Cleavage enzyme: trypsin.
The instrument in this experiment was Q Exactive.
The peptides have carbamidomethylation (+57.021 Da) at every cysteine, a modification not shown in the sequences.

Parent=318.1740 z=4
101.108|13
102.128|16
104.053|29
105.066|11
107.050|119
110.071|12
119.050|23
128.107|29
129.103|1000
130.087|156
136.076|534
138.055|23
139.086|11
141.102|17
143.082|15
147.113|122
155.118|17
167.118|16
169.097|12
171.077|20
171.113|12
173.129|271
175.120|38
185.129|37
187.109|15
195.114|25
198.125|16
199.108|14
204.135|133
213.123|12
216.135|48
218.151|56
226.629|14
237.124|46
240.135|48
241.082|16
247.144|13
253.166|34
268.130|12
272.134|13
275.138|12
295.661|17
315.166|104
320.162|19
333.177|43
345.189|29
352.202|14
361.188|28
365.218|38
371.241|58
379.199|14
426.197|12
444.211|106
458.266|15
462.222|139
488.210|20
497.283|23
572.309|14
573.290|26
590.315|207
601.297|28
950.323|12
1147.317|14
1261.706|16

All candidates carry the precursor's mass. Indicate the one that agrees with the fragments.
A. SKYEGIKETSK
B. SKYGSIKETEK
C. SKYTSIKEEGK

Option C, SKYTSIKEEGK.

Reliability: 0.99
Ions assigned:
- 129.103: y1-H2O
- 136.076: Y immonium
- 590.315: y5
- 130.087: y1-NH3
- 462.222: y4
- 204.135: y2
- 147.113: y1
- 444.211: y4-H2O
- 315.166: y3-H2O
- 216.135: b2
- 333.177: y3
- 361.188: b3-H2O
- 573.290: y5-NH3
- 295.661: y5(2+)
- 198.125: b2-H2O
- 187.109: y2-NH3
- 379.199: b3
- 199.108: b2-NH3
- 572.309: y5-H2O
- 352.202: y6(2+)
- 101.108: K immonium
- 275.138: b5-H2O(2+)